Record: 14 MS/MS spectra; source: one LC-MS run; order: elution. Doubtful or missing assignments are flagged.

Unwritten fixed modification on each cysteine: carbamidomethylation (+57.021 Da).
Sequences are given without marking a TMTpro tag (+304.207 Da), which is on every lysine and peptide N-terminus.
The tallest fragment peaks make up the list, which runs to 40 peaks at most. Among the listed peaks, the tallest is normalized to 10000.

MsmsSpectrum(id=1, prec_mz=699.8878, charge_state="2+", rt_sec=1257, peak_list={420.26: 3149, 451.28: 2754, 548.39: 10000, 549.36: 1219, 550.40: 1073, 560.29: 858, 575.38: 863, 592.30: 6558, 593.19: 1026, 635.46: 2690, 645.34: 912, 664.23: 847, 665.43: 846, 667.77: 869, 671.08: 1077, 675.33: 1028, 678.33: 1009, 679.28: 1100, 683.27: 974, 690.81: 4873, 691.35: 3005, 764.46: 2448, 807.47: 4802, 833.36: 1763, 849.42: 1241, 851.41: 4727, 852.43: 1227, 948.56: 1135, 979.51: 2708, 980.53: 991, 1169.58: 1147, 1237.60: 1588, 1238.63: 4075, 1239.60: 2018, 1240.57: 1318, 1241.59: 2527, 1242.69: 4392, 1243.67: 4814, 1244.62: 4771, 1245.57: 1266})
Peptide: QDSESPK
Match confidence: 80%
Could also be: DQSESPK 20%
The order of two neighbouring residues is in doubt.
Measured neutral mass: 1397.761 Da
Annotated peaks for the leading candidate:
451.28 y1
548.39 y2
549.36 y2 isotope
635.46 y3
690.81 precursor-H2O^2+
764.46 y4
833.36 b5-H2O
851.41 y5 or b5
948.56 b6

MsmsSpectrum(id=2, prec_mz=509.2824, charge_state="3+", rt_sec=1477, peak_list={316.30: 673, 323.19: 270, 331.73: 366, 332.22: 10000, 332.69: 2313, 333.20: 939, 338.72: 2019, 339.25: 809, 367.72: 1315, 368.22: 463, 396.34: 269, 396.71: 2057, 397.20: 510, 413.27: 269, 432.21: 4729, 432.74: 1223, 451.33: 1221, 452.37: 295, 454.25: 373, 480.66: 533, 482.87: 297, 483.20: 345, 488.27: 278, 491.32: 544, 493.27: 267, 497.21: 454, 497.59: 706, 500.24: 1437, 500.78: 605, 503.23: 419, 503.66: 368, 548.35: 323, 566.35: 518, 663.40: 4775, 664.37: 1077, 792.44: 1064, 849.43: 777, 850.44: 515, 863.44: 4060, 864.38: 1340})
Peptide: ASEAEAPDK
Match confidence: 99%
Error: -1.8 ppm
Backbone bonds with an ion: 4 of 8
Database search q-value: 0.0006
Measured neutral mass: 1524.825 Da
Annotated peaks:
332.22 b4^2+
367.72 y4^2+
396.71 b5^2+
432.21 y5^2+ or b6^2+
451.33 y1
452.37 y1 isotope
548.35 y2-H2O
566.35 y2
663.40 y3 or b4
792.44 b5
863.44 y5 or b6

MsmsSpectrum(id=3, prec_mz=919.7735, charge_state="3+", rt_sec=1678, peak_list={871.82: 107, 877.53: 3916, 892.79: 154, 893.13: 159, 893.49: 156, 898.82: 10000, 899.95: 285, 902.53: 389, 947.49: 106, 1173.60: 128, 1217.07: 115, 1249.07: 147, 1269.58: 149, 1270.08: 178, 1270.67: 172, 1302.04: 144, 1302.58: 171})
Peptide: QM(ox)M(ox)SATAQNREPESVEQLESR
Match confidence: 60%
Measured neutral mass: 2756.299 Da
Annotated peaks:
877.53 y15-H2O^2+

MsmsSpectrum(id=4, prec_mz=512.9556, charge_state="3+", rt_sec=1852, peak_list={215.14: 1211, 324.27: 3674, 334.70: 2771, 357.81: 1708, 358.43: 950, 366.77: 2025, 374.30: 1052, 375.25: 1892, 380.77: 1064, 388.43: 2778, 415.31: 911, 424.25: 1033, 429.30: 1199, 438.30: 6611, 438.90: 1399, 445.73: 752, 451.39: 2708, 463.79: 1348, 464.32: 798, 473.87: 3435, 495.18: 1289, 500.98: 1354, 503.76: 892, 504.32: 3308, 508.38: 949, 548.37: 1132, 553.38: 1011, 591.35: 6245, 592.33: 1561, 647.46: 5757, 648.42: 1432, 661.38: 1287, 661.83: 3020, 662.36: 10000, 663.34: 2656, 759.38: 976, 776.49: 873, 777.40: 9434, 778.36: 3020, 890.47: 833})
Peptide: QDLEVVSSTVR
Match confidence: 65%
Measured neutral mass: 1535.845 Da
Annotated peaks:
374.30 y7^2+
375.25 y3
438.90 y8^2+
445.73 b5^2+
495.18 y9^2+ or b6^2+
548.37 b2
661.38 b3

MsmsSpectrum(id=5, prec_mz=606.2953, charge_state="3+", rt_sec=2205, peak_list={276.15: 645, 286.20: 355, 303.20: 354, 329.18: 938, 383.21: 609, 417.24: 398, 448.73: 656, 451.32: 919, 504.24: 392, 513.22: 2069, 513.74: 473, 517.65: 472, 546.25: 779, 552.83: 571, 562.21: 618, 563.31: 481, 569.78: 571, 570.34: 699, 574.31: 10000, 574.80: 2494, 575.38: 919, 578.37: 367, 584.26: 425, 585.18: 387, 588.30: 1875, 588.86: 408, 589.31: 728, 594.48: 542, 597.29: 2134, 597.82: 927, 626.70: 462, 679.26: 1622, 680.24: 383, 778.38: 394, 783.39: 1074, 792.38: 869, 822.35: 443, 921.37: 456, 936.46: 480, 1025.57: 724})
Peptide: TM(ox)TELEIDM(ox)NQR
Match confidence: 90%
Error: -1.5 ppm
Backbone bonds with an ion: 6 of 11
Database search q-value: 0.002
Measured neutral mass: 1815.864 Da
Annotated peaks:
286.20 y2-NH3
303.20 y2
417.24 y3
504.24 b6-H2O^2+
513.22 b6^2+
546.25 y4-H2O
569.78 b7^2+
679.26 y5
680.24 y5 isotope
783.39 b4
792.38 y6
921.37 y7
1025.57 b6

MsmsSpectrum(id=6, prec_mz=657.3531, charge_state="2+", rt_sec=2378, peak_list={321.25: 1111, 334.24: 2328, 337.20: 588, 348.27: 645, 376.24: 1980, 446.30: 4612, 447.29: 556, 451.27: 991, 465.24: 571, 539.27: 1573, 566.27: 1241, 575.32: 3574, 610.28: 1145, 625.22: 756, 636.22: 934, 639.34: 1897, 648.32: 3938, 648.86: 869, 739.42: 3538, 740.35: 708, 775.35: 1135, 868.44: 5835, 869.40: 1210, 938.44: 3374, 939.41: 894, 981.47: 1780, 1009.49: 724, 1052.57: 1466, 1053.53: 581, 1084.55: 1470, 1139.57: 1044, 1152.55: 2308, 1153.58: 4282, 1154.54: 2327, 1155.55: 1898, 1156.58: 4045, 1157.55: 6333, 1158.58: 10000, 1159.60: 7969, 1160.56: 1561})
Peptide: AYAEELASR
Match confidence: 99%
Error: -2.4 ppm
Backbone bonds with an ion: 8 of 8
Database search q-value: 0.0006
Measured neutral mass: 1312.692 Da
Annotated peaks:
348.27 a1
376.24 b1
446.30 y4
447.29 y4 isotope
539.27 b2
575.32 y5
610.28 b3
648.32 precursor-H2O^2+
739.42 b4
740.35 b4 isotope
775.35 y7
868.44 b5
869.40 b5 isotope
938.44 y8
939.41 y8 isotope
981.47 b6
1052.57 b7
1053.53 b7 isotope
1139.57 b8

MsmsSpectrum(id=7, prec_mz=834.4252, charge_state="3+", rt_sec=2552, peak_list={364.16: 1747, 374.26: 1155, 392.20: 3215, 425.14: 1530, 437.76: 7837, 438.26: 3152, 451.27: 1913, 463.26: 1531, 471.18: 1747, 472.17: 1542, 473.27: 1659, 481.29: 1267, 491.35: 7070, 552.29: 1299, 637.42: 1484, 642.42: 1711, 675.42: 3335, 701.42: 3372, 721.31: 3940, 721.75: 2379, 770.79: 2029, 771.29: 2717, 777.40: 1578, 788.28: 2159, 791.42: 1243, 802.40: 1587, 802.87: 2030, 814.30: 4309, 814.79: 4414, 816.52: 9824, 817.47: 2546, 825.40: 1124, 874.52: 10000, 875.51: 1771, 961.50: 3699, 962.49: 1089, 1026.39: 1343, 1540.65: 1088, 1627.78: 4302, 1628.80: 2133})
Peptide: AQENYEGSEEVSPPQTK
Match confidence: 90%
Error: -1.6 ppm
Backbone bonds with an ion: 7 of 16
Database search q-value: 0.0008
Measured neutral mass: 2500.254 Da
Annotated peaks:
374.26 b4^2+
437.76 y5^2+
451.27 y1
481.29 y6^2+
552.29 y2
721.31 b10^2+
771.29 b11^2+
777.40 y4
814.79 b12^2+
874.52 y5
875.51 y5 isotope
961.50 y6
962.49 y6 isotope
1026.39 b16^2+
1540.65 b11
1627.78 b12
1628.80 b12 isotope

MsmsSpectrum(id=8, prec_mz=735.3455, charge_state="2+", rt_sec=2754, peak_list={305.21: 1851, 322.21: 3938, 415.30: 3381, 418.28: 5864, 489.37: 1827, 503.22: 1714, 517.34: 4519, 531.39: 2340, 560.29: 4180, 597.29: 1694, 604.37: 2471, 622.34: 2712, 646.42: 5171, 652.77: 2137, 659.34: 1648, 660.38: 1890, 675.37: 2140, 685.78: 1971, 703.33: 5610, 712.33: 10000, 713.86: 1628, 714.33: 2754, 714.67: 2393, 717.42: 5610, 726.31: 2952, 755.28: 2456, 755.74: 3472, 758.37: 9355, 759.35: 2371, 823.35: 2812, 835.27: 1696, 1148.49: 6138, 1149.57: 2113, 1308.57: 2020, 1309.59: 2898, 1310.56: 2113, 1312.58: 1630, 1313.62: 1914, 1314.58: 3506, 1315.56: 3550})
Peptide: YEDYSGEFR
Match confidence: 90%
Error: -2.1 ppm
Backbone bonds with an ion: 3 of 8
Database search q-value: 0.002
Measured neutral mass: 1468.676 Da
Annotated peaks:
305.21 y2-NH3
322.21 y2
597.29 b2
712.33 b3
726.31 precursor-H2O^2+
758.37 y6
759.35 y6 isotope
1148.49 b7
1149.57 b7 isotope

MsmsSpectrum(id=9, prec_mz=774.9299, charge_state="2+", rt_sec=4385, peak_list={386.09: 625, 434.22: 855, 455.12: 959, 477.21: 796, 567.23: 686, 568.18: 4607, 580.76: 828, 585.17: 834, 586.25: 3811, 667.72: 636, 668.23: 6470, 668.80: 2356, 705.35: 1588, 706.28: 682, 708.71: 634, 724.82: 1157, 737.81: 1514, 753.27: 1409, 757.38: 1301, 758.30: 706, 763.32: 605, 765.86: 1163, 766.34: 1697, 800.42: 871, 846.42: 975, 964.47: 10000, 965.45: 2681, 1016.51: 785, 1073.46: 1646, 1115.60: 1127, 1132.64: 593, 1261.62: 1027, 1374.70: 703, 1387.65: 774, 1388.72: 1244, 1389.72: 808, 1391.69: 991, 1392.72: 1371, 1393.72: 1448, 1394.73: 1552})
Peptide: EVQQTLEELR
Match confidence: 90%
Error: -1.8 ppm
Backbone bonds with an ion: 5 of 9
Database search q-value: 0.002
Measured neutral mass: 1547.845 Da
Annotated peaks:
434.22 b1
765.86 precursor-H2O^2+
1016.51 y8
1115.60 y9
1132.64 b7
1261.62 b8
1374.70 b9

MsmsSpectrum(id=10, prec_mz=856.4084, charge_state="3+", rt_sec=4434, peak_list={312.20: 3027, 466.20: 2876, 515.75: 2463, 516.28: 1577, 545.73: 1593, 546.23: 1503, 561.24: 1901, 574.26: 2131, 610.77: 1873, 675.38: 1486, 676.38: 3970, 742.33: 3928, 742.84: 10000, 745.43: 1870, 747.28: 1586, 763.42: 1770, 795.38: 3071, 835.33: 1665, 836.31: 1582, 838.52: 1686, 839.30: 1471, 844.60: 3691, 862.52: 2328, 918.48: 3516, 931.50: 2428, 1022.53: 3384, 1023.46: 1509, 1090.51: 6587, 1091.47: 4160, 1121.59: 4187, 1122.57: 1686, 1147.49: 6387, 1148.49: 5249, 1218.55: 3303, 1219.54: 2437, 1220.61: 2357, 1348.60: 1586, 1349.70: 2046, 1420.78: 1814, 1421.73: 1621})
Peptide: ELESVCVVEAGPGTCTFDHR
Match confidence: 99%
Error: -3.2 ppm
Backbone bonds with an ion: 12 of 19
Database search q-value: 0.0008
Measured neutral mass: 2566.203 Da
Annotated peaks:
312.20 y2
516.28 y14^3+
545.73 y9^2+
574.26 y4
675.38 y5
676.38 b3
745.43 b4-H2O
763.42 b4
835.33 y6
862.52 b5
1022.53 b6
1023.46 b6 isotope
1090.51 y9
1091.47 y9 isotope
1121.59 b7
1122.57 b7 isotope
1147.49 y10
1148.49 y10 isotope
1218.55 y11
1219.54 y11 isotope
1349.70 b9
1420.78 b10
1421.73 b10 isotope

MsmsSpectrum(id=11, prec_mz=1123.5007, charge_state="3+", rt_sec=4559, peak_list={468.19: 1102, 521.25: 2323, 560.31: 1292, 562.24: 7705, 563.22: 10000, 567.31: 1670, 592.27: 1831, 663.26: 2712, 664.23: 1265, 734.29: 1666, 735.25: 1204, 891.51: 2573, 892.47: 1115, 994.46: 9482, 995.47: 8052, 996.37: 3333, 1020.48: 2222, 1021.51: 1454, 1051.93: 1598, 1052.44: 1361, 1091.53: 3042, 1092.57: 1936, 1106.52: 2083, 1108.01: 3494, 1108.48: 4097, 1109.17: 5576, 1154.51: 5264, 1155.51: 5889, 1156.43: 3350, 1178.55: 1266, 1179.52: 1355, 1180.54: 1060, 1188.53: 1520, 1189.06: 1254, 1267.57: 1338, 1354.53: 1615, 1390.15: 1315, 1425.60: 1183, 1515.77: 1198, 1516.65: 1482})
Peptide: SGLDDVEASSSYSNEQQLCPYAAAGECR
Match confidence: 99%
Error: -2.7 ppm
Backbone bonds with an ion: 14 of 27
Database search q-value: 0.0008
Measured neutral mass: 3367.480 Da
Annotated peaks:
521.25 y4
562.24 b3
592.27 y5
663.26 y6
664.23 y6 isotope
734.29 y7
891.51 b6
892.47 b6 isotope
994.46 y9
1020.48 b7
1021.51 b7 isotope
1051.93 b17^2+
1052.44 y18^2+
1091.53 b8
1092.57 b8 isotope
1108.48 b18^2+
1154.51 y10
1178.55 b9
1179.52 b19-H2O^2+ or b19-NH3^2+
1188.53 b19^2+
1267.57 y11
1515.77 b12

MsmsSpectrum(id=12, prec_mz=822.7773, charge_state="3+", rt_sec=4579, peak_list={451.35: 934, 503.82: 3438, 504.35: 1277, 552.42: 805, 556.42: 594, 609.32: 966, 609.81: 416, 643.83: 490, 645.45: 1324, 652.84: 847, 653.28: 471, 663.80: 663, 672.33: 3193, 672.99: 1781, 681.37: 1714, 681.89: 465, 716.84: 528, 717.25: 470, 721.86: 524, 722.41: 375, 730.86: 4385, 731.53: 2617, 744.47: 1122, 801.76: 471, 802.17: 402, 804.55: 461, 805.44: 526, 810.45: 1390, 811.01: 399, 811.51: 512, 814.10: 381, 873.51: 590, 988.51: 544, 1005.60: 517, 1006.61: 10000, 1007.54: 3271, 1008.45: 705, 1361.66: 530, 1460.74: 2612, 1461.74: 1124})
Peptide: GALVVEDNDSGVPVEETK
Match confidence: 99%
Error: -1.9 ppm
Backbone bonds with an ion: 11 of 17
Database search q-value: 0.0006
Measured neutral mass: 2465.310 Da
Annotated peaks:
451.35 y1
503.82 y6^2+
552.42 y2
609.32 b9^2+
643.83 b10-H2O^2+
645.45 b4
652.84 b10^2+
672.33 b11-H2O^2+
681.37 y3
721.86 b12-H2O^2+
730.86 b12^2+
744.47 b5
810.45 y4
873.51 b6
1006.61 y6
1007.54 y6 isotope
1361.66 b11
1460.74 b12
1461.74 b12 isotope

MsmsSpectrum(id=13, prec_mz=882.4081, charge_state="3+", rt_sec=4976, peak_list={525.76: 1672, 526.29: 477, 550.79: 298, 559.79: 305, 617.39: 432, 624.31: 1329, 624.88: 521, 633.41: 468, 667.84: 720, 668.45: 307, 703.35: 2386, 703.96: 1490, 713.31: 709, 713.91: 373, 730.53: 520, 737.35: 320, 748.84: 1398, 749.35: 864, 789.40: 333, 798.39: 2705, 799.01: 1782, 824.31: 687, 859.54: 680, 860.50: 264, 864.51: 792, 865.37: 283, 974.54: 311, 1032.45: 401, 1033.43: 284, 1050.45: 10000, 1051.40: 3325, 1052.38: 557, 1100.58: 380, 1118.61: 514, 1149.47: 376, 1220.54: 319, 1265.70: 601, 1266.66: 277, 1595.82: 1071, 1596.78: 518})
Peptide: ALQLEDGSFCAVPEGSENDM(ox)R
Match confidence: 99%
Error: -1.7 ppm
Backbone bonds with an ion: 10 of 20
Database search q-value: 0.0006
Measured neutral mass: 2644.202 Da
Annotated peaks:
525.76 y9^2+
617.39 b3
713.31 b10^2+
730.53 b4
748.84 b11^2+
789.40 b12-H2O^2+
798.39 b12^2+
824.31 y7
859.54 b5
860.50 b5 isotope
974.54 b6
1032.45 y9-H2O
1050.45 y9
1051.40 y9 isotope
1100.58 b8-H2O
1118.61 b8
1149.47 y10
1220.54 y11
1265.70 b9
1266.66 b9 isotope
1595.82 b12
1596.78 b12 isotope

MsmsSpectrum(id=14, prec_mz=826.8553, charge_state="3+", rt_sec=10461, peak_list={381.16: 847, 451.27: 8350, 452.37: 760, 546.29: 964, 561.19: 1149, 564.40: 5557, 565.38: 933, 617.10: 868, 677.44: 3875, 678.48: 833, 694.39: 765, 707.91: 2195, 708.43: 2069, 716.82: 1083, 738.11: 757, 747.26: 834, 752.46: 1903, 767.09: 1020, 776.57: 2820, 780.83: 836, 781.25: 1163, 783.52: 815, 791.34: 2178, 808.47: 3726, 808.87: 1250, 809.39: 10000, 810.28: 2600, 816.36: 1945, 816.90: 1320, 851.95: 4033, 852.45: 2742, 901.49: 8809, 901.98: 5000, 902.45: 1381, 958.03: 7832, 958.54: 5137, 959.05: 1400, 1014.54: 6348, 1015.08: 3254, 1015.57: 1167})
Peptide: YLLPLSALGTVAGAAVLLK
Match confidence: 90%
Error: -1.7 ppm
Backbone bonds with an ion: 11 of 18
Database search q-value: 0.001
Measured neutral mass: 2477.544 Da
Annotated peaks:
451.27 y1
452.37 y1 isotope
546.29 y2-H2O
564.40 y2
565.38 y2 isotope
617.10 b9^2+
677.44 y3
678.48 y3 isotope
694.39 b3
707.91 b11-H2O^2+
716.82 b11^2+
752.46 b12^2+
776.57 y4
781.25 b13^2+
791.34 b4
816.36 b14^2+
851.95 b15^2+
901.49 b16^2+
958.03 b17^2+
1014.54 b18^2+

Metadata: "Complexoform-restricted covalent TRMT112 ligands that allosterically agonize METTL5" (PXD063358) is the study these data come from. The sample under study is from Homo sapiens. Recorded for this sample: strain: Ramos; material: cells; extract: streptavidin enrichment of probe-labelled proteins (protein-directed ABPP); method: TMT multiplex, MS3, Orbitrap; multiplexed conditions: DMSO or competitors FWG-1A, FWG-1B, FWG-2A, FWG-2B (50 µM, 3 h) followed by alkyne probes FWG-3A, FWG-3B, FWG-4A, FWG-4B (10 µM, 1 h); fraction: 04. Enzyme used for proteolysis: trypsin. Fragmentation technique: CID. The fragment scans are low resolution (about ±0.5 m/z).